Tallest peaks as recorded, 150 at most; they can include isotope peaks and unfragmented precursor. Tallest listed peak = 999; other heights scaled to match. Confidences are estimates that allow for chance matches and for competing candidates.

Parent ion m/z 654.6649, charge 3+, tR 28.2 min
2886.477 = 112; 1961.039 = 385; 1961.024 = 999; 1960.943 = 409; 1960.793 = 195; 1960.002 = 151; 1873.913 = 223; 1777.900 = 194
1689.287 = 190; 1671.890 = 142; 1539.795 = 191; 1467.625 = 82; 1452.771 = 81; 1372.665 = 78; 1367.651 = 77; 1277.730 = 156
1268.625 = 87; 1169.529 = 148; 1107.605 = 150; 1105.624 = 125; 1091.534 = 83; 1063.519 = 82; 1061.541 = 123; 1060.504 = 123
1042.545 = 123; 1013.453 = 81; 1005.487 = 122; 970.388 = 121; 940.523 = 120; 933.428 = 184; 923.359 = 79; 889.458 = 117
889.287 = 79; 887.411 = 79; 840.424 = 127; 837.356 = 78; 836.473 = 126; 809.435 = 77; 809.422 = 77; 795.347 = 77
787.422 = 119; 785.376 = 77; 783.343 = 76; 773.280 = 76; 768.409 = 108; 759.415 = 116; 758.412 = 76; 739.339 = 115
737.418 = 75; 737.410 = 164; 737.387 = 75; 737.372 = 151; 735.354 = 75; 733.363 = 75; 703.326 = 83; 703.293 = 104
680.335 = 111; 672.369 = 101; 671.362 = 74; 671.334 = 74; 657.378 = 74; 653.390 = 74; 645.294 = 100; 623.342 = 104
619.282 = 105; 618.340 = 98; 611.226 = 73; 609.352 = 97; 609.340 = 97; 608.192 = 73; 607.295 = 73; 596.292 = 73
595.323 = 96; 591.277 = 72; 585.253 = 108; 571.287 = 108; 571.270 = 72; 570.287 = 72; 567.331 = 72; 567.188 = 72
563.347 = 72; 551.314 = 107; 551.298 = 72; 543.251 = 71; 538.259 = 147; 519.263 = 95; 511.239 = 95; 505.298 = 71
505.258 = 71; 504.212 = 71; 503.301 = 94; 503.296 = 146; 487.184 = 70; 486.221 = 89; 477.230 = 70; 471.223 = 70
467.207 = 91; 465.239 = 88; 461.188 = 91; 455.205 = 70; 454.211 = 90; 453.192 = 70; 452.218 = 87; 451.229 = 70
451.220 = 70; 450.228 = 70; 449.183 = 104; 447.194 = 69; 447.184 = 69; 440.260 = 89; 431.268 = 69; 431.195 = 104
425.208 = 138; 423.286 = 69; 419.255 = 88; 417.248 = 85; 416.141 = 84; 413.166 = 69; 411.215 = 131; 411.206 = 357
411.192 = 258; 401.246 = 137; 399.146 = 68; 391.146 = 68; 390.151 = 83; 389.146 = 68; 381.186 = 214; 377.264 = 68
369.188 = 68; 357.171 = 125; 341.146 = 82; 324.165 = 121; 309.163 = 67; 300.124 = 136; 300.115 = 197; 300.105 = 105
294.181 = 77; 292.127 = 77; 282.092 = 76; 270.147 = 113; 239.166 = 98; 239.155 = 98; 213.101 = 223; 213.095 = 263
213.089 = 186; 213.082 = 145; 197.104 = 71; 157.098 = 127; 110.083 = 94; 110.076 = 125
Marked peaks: y(4) = 411.192, y(2) = 213.101, b(3) = 300.115, y(18) = 1777.900, y(8) = 737.410, a(2) = 157.098, y(9) = 836.473, y(11)-H2O = 1042.545, y(18)^2+ = 889.458, y(14)^2+ = 672.369, y(6) = 609.340, y(16)^2+ = 758.412, b(5) = 504.212, b(4) = 447.194
Match: SPDFGDIAVSHVGAVVPTHG (90%)
Calculated monoisotopic mass: 1960.9643 Da | Error: +4.4 ppm | Matched intensity: 11% | Backbone bonds with an ion: 10 of 19 | Taxon: Homo sapiens

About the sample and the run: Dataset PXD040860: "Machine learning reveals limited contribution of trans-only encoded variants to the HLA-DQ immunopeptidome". Biological source: Homo sapiens. The sample: run type: fraction series; strain: IHW09043; material: HLA-homozygous B lymphoblastoid cells; medium: RPMI with 15% fetal bovine serum and sodium pyruvate; extract: HLA-DQ-bound peptides (SPVL3 antibody affinity eluate); fraction: RP-HPLC fraction 22. Undigested sample; no protease applied. The instrument was TripleTOF 5600.